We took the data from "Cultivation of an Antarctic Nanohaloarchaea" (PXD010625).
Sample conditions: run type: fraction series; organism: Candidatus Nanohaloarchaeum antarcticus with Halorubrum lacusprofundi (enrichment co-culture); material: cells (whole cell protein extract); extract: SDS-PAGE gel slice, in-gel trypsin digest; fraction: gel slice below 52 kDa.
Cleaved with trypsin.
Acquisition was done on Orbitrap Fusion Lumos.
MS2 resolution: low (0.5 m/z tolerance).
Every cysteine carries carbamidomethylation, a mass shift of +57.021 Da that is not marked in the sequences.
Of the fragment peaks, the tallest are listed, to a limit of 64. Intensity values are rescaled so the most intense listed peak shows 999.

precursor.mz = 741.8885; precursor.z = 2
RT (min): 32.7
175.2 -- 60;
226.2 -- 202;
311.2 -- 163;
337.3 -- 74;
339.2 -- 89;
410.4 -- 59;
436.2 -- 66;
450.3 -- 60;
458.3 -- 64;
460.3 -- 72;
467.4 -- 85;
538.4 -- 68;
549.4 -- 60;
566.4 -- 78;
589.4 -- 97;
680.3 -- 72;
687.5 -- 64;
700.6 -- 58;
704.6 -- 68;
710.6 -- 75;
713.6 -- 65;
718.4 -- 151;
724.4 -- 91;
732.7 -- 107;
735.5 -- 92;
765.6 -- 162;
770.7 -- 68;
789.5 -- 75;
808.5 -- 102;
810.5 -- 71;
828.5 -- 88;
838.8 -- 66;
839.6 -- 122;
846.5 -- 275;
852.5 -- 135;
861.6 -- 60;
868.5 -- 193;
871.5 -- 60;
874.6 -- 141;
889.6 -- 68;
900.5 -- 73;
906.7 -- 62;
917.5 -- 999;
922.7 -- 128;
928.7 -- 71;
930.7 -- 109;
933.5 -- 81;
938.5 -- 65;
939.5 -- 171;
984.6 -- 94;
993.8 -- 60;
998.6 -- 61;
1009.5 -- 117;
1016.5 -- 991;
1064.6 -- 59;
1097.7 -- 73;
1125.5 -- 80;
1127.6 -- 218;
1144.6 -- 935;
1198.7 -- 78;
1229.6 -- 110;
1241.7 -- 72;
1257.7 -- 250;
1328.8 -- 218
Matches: {"GPALQVAQEEWVR": 0.99}
Modifications: none
Elemental formula: C66H103N19O20
Monoisotopic mass: 1481.7627 Da
Matched intensity: 61%
Bonds covered: 11 of 12
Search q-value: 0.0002
Measured neutral mass: 1481.762 Da
Peak labels:
917.5: y7+
1016.5: y8+
1144.6: y9+
846.5: y6+
1257.7: y10+
1328.8: y11+
1127.6: y9-NH3+
226.2: b3+
311.2: a4+
765.6: b8+
718.4: y5+
589.4: y4+
339.2: b4+
828.5: y6-H2O+
467.4: b5+
566.4: b6+
900.5: y7-NH3+
460.3: y3+
538.4: a6+
713.6: y12++
998.6: y8-H2O+
175.2: y1+
450.3: b5-NH3+
549.4: b6-NH3+